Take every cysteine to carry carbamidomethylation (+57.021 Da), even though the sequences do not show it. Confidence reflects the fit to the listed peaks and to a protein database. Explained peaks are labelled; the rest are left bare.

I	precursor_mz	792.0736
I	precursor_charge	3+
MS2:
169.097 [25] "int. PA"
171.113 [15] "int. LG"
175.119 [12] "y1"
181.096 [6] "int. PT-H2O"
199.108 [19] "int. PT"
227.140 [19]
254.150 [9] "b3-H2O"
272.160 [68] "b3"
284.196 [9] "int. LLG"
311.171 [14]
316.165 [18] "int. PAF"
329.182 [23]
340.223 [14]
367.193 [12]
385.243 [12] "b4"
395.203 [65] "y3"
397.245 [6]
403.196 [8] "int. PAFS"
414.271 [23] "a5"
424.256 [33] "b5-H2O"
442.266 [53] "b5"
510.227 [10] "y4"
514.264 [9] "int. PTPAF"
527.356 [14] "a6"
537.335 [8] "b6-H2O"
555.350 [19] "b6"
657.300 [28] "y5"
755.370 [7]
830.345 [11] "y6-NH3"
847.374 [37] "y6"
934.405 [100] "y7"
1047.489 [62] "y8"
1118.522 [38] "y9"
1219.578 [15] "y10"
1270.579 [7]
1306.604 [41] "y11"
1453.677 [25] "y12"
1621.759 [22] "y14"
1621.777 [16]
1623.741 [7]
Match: SALLGIPTPAFSTALSW(+3.99)FDGYR
Match confidence: 90%
Mods: oxidation to kynurenine on W17
Chemical formula: C111H164N26O32
Theoretical neutral mass: 2373.2005 Da
Intensity explained: 87%
Bond coverage: 16 of 21
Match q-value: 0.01
Measured neutral mass: 2373.199 Da

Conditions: The sample is from Verticillium dahliae JR2. Mycelia grown 2 days in simulated xylem medium in light; GFP-trap pull-down; chloroform-methanol extraction; trypsin digestion with RapiGest; StageTip cleanup; LC-MS/MS on Q Exactive HF (HCD); MaxQuant/Perseus label-free analysis. Sample details: strain: JR2; material: mycelium; medium: simulated xylem medium; time: 2 days; extract: GFP pull-down eluate. Peptides were generated by digestion with trypsin. Spectra from Q Exactive HF. These are deconvoluted peaks, so an ion of higher charge, the precursor included, can appear at its 1+ m/z.